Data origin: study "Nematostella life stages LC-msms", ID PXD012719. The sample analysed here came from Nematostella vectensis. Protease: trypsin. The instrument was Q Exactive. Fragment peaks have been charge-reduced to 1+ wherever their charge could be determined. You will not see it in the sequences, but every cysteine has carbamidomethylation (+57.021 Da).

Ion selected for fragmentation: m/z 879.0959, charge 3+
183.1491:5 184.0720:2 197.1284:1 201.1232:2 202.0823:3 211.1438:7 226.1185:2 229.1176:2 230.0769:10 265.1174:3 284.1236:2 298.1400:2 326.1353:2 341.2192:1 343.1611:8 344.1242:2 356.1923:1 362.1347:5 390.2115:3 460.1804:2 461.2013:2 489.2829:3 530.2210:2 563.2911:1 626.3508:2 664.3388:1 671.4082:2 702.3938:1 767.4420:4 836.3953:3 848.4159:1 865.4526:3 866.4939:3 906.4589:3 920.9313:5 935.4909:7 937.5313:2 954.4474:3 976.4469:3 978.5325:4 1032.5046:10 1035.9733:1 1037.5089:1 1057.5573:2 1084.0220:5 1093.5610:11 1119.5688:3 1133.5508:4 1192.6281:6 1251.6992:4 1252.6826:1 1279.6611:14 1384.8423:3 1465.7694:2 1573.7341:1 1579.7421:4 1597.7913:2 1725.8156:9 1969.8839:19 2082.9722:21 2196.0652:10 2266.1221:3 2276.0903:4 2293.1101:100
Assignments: 2293.1101 = y19; 2082.9722 = y17; 1969.8839 = y16; 230.0769 = b2; 1032.5046 = y8-H2O; 2196.0652 = y18; 1725.8156 = y14; 343.1611 = b3; 935.4909 = y7; 211.1438 = internal LP; 183.1491 = internal LP-CO; 920.9313 = y15 2+; 2276.0903 = y19-NH3; 1133.5508 = y9-H2O; 1579.7421 = y13-NH3; 202.0823 = a2; 976.4469 = y16-H2O 2+; 201.1232 = internal DL-CO; 326.1353 = b3-NH3; 229.1176 = internal DL
Candidate: NDLPLIEDEVQSMTDQYEALRR, 90%
Calculated mass: 2634.2595 Da; Error: +2.4 ppm; Taxon: Nematostella vectensis; Observed mass: 2634.266 Da; Order not fixed by the main ion series: N1-D2, E9-D15, Q16-R22